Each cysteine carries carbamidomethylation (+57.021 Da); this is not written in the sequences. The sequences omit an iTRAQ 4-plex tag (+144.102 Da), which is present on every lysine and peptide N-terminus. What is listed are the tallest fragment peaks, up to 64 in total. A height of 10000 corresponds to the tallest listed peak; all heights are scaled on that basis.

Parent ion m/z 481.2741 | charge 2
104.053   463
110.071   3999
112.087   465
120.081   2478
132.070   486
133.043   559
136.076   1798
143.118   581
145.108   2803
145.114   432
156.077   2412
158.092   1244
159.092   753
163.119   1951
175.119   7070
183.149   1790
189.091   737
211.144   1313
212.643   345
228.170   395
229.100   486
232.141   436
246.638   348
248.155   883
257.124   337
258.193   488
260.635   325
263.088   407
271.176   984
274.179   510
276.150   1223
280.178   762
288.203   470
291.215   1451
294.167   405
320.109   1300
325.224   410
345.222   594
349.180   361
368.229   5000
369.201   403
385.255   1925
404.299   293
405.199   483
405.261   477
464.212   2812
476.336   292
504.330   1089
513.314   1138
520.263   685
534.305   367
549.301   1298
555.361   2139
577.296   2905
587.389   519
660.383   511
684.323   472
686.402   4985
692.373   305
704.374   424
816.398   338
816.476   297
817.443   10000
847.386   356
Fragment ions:
y1 175.119
y3-17 368.229
y6 686.402
b4 577.296
b3 464.212
intact tag 145.108
y5 555.361
y3 385.255
a4 549.301
y1-17 158.092
b1 276.150
y2-17 271.176
a1 248.155
y2 288.203
Imm-R-17 112.087
Imm-M 104.053
Peptide call: MMGIPIR
How sure: 99%
PTMs: only the fixed ones | Elemental formula: C39[13C]3H76N11[15N]O9S2 | Share of listed intensity explained: 44% | Backbone bonds with an ion: 6 of 6 | Protein match: Threonine synthase-like 1 (Thnsl1, Q8BH55) | Location: 522-528 | Species: Mus musculus | Precursor neutral mass: 960.534 Da

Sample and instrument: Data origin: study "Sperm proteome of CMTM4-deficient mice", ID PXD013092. The sample is from Mus musculus. Sample details: material: sperm; itraq mix: Cmtm4 knockout and wild type. Proteins were proteolysed with trypsin. The instrument in this experiment was Q Exactive.